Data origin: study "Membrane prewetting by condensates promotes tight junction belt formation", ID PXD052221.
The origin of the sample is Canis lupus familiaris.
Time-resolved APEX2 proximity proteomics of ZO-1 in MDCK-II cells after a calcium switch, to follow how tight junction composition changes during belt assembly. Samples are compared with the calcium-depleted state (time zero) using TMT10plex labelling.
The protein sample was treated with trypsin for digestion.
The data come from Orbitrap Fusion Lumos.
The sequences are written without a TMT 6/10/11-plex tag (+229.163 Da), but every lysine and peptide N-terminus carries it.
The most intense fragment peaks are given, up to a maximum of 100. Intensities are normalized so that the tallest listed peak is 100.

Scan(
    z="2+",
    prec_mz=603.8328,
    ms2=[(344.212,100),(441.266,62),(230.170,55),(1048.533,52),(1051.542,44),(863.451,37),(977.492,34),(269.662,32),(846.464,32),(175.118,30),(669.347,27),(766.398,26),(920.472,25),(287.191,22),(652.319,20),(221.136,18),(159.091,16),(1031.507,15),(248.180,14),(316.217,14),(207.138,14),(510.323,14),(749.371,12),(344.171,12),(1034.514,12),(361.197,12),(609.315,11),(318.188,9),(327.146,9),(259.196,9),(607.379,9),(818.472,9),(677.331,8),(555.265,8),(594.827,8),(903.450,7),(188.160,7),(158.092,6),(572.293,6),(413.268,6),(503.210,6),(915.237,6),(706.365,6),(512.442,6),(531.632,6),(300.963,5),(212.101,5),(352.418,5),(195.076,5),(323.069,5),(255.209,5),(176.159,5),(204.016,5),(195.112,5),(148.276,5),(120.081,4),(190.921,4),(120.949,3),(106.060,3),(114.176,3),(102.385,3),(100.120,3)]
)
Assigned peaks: y1 = 175.12; y2 = 361.20; y4 = 572.29; y5 = 669.35; y6 = 766.40; y7 = 863.45; y8 = 920.47; b1 = 287.19; b2 = 344.21; b3 = 441.27; b7 = 846.46; y1-NH3 = 158.09; y2-NH3 = 344.17; y4-NH3 = 555.27; y5-NH3 = 652.32; y6-NH3 = 749.37; y8-NH3 = 903.45; a1 = 259.20; a2 = 316.22; a3 = 413.27; a7 = 818.47; precursor-H2O^2+ = 594.83; int(PP) = 195.11; int(PN) = 212.10; immonium W = 159.09; whole tag = 230.17
Assignment: GGPPPPNWR (confidence 0.99)
Calculated monoisotopic mass: 1205.6508 Da; Error: +0.2 ppm; Matched intensity: 59%; Cleavages seen: 7 of 8; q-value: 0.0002; Source protein: Catenin delta 1 (CTNND1, A0A8C0MG83); Order not fixed by the main ion series: P6-N7